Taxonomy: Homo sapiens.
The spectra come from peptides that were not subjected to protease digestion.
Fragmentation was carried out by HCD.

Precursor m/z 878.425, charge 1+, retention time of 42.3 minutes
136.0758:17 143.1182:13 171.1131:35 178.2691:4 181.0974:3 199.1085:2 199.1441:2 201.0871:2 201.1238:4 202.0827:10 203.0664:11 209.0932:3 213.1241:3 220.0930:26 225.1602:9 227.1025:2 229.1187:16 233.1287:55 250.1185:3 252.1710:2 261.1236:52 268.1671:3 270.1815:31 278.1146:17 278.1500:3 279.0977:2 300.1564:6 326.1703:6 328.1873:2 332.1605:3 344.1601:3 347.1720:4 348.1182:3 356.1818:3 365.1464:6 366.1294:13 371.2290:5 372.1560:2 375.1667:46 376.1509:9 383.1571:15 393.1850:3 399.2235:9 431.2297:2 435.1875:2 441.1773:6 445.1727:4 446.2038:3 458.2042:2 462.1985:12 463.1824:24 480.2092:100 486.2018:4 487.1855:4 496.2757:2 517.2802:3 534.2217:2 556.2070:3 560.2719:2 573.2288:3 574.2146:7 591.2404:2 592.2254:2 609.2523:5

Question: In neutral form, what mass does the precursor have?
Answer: The calculation (m/z − 1.00728) × 1 returns 877.418 Da.

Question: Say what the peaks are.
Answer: 220.0930 is y2 +NS, 383.1571 is y3 +Y, 480.2092 is y4 +P, 609.2523 is y5 +E, 171.1131 is b2 +AV, 270.1815 is b3 +V, 399.2235 is b4 +E, 496.2757 is b5 +P, 202.0827 is y2-H2O, 365.1464 is y3-H2O, 462.1985 is y4-H2O, 463.1824 is y4-NH3, 591.2404 is y5-H2O, 592.2254 is y5-NH3, 143.1182 is a2, 371.2290 is a4, 199.1085 is internal-EP-CO, 199.1441 is internal-VV, 201.1238 is internal-VE-CO, 209.0932 is internal-EP-H2O, 227.1025 is internal-EP, 229.1187 is internal-VE, 233.1287 is internal-PY-CO, 250.1185 is internal-YN-CO, 261.1236 is internal-PY, 278.1146 is internal-YN, 326.1703 is internal-VEP, 328.1873 is internal-VVE, 375.1667 is internal-PYN, 136.0758 is imm. Y

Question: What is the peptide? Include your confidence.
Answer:
- AVVEPYNS | almost certain, 99%

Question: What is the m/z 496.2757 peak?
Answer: The signal at m/z 496.2757 is annotated b5: the first 5 residues (AVVEP), charge 1+.

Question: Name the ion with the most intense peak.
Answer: At m/z 480.2092 the ion is y4, which denotes the last 4 residues (PYNS), charge 1+.

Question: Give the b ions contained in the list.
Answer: b2, b3, b4 and b5.